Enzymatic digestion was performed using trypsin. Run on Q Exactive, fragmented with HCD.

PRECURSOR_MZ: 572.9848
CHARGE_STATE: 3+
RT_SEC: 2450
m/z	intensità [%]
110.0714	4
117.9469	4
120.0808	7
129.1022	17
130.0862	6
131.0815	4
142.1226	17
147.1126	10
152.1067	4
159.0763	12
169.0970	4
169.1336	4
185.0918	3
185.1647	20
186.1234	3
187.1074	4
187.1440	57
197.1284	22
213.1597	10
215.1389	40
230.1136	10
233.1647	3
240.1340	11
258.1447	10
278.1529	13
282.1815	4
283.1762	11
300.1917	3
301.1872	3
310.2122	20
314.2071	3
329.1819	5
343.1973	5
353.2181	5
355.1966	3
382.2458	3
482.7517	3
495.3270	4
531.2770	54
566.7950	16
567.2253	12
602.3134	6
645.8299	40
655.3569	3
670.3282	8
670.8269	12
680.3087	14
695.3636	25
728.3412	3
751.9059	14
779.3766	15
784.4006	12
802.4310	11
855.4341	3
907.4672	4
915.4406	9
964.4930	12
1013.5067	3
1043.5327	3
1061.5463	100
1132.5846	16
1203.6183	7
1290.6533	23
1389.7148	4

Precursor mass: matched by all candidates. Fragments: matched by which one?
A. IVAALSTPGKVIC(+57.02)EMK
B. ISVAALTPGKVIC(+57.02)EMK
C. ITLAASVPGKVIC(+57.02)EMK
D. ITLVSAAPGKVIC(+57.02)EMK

ITLVSAAPGKVIC(+57.02)EMK, option D. A count of matched b and y ions gives 12 for A, 12 for B, 15 for C and 21 for D.

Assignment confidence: 0.99
Interpreted peaks:
y1 +K: 147.1126
y2 +M: 278.1529
y4 +C(+57.02)E: 567.2253
y5 +I: 680.3087
y6 +V: 779.3766
y7 +K: 907.4672
y8 +G: 964.4930
y8(2+): 482.7517
y9 +P: 1061.5463
y9(2+): 531.2770
y10 +A: 1132.5846
y10(2+): 566.7950
y11 +A: 1203.6183
y11(2+): 602.3134
y12 +S: 1290.6533
y12(2+): 645.8299
y13 +V: 1389.7148
y13(2+): 695.3636
y14(2+) +L: 751.9059
y15(2+) +T: 802.4310
b2 +IT: 215.1389
y1-H2O: 129.1022
y1-NH3: 130.0862
y9-H2O: 1043.5327
b2-H2O: 197.1284
b3-H2O: 310.2122
a2: 187.1440
internal SA-CO: 131.0815
internal SA: 159.0763
internal AP: 169.0970
internal LV-CO: 185.1647
internal GK: 186.1234
internal VS: 187.1074
internal LV: 213.1597
internal SAA: 230.1136
internal AAP: 240.1340
internal VSA: 258.1447
internal LVS-H2O: 282.1815
internal PGK: 283.1762
internal LVS: 300.1917
internal TLV: 314.2071
internal VSAA: 329.1819
internal PGKV: 382.2458
internal PGKVI: 495.3270
internal PGKVIC(+57.02): 655.3569